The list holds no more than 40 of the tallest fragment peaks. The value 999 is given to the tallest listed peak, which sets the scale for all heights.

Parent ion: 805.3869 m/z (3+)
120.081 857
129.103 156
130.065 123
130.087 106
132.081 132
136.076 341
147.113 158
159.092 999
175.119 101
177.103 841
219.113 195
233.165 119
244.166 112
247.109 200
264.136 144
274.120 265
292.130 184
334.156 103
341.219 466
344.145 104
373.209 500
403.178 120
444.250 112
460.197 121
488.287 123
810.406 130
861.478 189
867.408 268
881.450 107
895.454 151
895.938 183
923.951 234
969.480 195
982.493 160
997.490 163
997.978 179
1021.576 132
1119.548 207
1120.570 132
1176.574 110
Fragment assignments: F immonium 120.081 | y1-H2O 129.103 | y1-NH3 130.087 | y1 147.113 | W immonium 159.092 | int SW 274.120 | int WF 334.156 | int IDD 344.145 | y3 373.209 | b3-H2O 403.178 | y4 444.250 | y7 810.406 | y15^2 867.408 | y8 881.450 | y16^2 923.951 | y9 982.493 | y17^2 997.490 | y10 1176.574
Match: FSWFIDDVEVH[+57.0215]TAQTHAPEK
Confidence: 40%
Alternative assignments: FSWFIDD[+57.0215]VEVHTAQTHAPEK, probability 10%; FSWFID[+57.0215]DVEVHTAQTHAPEK, probability 10%; FSWFIDDVE[+57.0215]VHTAQTHAPEK, probability 10%; other, probability 30%
Positional isomers that this scan does not fully resolve.
Measured neutral mass: 2413.139 Da

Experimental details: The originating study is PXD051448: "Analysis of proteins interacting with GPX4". The sample originates from Homo sapiens. The sample: strain: A375; material: cell lysate; genotype: empty vector; extract: anti-Flag immunoprecipitation. Protein cleavage by trypsin. Recorded with HCD fragmentation (instrument: LTQ Orbitrap).